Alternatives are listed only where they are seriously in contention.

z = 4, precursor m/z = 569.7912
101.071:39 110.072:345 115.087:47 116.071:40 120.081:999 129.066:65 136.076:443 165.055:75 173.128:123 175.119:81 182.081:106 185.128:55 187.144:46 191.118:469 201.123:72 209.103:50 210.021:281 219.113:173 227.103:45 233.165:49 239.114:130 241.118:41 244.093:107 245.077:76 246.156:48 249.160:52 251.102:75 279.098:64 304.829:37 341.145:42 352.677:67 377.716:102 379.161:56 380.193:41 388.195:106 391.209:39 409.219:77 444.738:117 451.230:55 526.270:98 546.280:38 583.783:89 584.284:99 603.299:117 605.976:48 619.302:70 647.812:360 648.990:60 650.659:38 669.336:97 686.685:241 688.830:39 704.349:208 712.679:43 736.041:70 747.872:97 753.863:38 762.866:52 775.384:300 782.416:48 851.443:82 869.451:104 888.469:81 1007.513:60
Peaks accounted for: 175.12: y1 | 246.16: y2 | 409.22: y3 | 546.28: y4 | 603.30: y5 | 704.35: y6 | 352.68: y6^2 | 775.38: y7 | 388.20: y7^2 | 888.47: y8 | 444.74: y8^2 | 526.27: y9^2 | 583.78: y10^2 | 619.30: y11^2 | 647.81: y12^2 | 747.87: y14^2 | 605.98: y17^3 | 648.99: y18^3 | 686.69: y19^3 | 219.11: b2 | 669.34: b6 | 782.42: b7 | 869.45: b8 | 391.21: y3-18 | 851.44: b8-18 | 191.12: a2 | 101.07: internal-GA-28 | 129.07: internal-GA | 173.13: internal-LS-28 | 185.13: internal-AL | 201.12: internal-LS | 209.10: internal-HA | 244.09: internal-GAD | 251.10: internal-DY-28 | 279.10: internal-DY | 380.19: internal-LEH | 451.23: internal-LEHA | 110.07: H immonium | 120.08: F immonium | 136.08: Y immonium | 584.28: y10^2+i
Hits: {"AFLEHALSLGADYLATGHYAR": "99%"}
Chemical formula: C104H154N28O30; Error: -1.3 ppm; Bond coverage: 18 of 20; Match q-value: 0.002; Protein match: tRNA-specific 2-thiouridylase MnmA (mnmA, O35020); Location: 112-132; Species: Bacillus subtilis; Measured neutral mass: 2275.136 Da

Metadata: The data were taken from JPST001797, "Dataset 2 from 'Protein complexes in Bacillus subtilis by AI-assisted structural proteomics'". The sample was taken from Bacillus subtilis subsp. subtilis str. 168. Conditions of this sample: strain: 168; material: cell debris (insoluble fraction); treatment: in-cell crosslinking with DSSO; fraction: SCX 10. Digest: trypsin. The spectra were recorded on Q Exactive HF.